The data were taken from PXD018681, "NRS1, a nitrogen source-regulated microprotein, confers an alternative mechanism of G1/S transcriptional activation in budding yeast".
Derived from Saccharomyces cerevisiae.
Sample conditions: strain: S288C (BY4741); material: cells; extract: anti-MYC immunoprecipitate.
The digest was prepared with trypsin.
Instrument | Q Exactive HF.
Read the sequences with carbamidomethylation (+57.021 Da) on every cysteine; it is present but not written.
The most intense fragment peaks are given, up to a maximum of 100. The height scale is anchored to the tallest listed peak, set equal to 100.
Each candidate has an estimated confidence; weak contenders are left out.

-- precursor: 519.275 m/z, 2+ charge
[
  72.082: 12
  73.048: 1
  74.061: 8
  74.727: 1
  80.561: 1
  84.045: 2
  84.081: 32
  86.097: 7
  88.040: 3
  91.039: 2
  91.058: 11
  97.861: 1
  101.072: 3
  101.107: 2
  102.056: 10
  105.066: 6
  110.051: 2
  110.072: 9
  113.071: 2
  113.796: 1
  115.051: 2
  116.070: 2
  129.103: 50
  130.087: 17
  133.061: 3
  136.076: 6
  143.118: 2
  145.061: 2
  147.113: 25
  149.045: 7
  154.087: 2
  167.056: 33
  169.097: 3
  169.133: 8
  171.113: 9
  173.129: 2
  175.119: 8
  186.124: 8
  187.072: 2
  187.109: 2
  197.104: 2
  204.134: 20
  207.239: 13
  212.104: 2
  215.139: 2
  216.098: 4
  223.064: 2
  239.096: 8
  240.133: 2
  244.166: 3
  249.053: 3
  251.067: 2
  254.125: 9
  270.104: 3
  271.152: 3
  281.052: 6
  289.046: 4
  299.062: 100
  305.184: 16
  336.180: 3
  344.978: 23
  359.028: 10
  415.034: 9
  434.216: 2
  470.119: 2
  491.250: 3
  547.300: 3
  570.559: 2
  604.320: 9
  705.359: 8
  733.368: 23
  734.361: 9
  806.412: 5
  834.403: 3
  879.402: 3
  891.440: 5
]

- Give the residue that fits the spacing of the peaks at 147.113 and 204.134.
  Gap 57.021: glycine (G), residue mass 57.021.

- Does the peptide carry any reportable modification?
  The answer is no.

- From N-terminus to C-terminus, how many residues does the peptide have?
  It has 9 residues.

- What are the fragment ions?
  147.113 is y_1; 204.134 is y_2; 305.184 is y_3; 491.250 is y_5; 271.152 is b_2; 434.216 is b_3; 547.300 is b_4; 604.320 is b_5; 733.368 is b_6; 834.403 is b_7; 891.440 is b_8; 129.103 is y_1-H2O; 130.087 is y_1-NH3; 186.124 is y_2-H2O; 187.109 is y_2-NH3; 254.125 is b_2-NH3; 74.061 is Imm-T; 84.045 is Imm-E-H2O; 84.081 is Imm-K-NH3; 86.097 is Imm-L/I; 101.107 is Imm-K; 102.056 is Imm-E; 136.076 is Imm-Y

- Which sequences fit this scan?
  NRYLGETGK (confidence 99%)

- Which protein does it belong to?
  Heat shock protein homolog SSE1 (SSE1, P32589), residues 46 to 54.

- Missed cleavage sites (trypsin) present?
  1 in total, after R2.

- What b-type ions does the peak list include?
  b2, b3, b4, b5, b6, b7 and b8.

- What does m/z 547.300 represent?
  Assignment for m/z 547.300: b_4, i.e. the first 4 residues (NRYL), charge 1+.